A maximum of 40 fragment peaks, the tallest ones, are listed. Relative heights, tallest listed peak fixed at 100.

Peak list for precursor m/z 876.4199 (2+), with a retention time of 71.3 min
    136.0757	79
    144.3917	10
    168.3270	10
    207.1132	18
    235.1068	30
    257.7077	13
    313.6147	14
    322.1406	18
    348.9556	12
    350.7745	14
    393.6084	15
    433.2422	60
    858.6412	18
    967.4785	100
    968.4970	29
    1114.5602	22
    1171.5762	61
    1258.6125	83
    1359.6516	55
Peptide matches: {"YASATSGFGTNYVTGQK": 0.99}
Chemical formula: C77H114N20O27
Calculated mass: 1750.8162 Da
Mass error: +5.1 ppm
Matched intensity: 80%
Bond coverage: 8 of 16
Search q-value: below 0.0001
Source protein: 3-keto-steroid reductase/17-beta-hydroxysteroid dehydrogenase 7 (Hsd17b7, O88736)
Measured neutral mass: 1750.825 Da
Order not fixed by the main ion series: Y1-A2, G9-V13, T14-K17
Matched peaks:
* 136.0757 = immonium Y
* 207.1132 = a2
* 235.1068 = b2
* 322.1406 = b3
* 433.2422 = y4
* 967.4785 = y9
* 1114.5602 = y10
* 1171.5762 = y11
* 1258.6125 = y12
* 1359.6516 = y13

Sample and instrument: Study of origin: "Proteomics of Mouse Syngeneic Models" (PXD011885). The sample material stems from Mus musculus. Digestion of the proteins employed trypsin. Instrument: Q Exactive, HCD.